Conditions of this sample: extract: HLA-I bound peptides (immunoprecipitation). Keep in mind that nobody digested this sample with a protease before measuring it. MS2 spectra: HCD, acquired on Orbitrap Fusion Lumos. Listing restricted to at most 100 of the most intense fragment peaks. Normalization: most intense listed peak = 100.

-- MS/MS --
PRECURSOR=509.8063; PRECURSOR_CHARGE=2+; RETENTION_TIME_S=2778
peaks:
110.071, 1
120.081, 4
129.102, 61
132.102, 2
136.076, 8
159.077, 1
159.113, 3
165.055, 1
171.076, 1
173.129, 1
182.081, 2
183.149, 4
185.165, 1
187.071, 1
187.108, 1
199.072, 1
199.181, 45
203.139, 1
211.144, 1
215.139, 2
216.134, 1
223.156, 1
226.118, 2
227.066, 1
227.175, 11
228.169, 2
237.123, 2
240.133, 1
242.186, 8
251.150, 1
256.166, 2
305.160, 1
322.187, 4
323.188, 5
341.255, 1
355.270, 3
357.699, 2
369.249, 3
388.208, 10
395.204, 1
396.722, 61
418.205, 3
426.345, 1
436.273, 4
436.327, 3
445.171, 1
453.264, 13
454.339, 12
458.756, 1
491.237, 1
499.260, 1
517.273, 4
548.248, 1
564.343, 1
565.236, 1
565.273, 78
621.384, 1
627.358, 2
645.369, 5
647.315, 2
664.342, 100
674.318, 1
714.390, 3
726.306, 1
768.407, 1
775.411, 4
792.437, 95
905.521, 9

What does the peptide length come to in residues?
9 residues in total.

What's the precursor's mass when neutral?
With 1.00728 as the proton mass, (m/z − 1.00728) × 2 = 1017.598 Da.

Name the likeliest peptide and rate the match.
1. IIKVGGERF	99%

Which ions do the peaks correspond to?
322.187 y2; 565.273 y5; 664.342 y6; 792.437 y7; 396.722 y7^2; 905.521 y8; 453.264 y8^2; 227.175 b2; 355.270 b3; 454.339 b4; 305.160 y2-NH3; 548.248 y5-NH3; 647.315 y6-NH3; 775.411 y7-NH3; 388.208 y7-NH3^2; 436.327 b4-H2O; 199.181 a2; 426.345 a4; 159.077 internal-GE-CO; 187.071 internal-GE; 228.169 internal-KV; 242.186 internal-IK; 341.255 internal-IKV; 120.081 F immonium

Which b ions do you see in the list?
b2, b3 and b4.

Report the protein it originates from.
Actin-related protein 2 (ACTR2, P61160), residues 251 to 259.

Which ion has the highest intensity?
The peak at m/z 664.342 is y6: the last 6 residues (VGGERF), charge 1+.

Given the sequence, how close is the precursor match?
Taking 509.8058 as the calculated m/z, the error equals +0.9 ppm.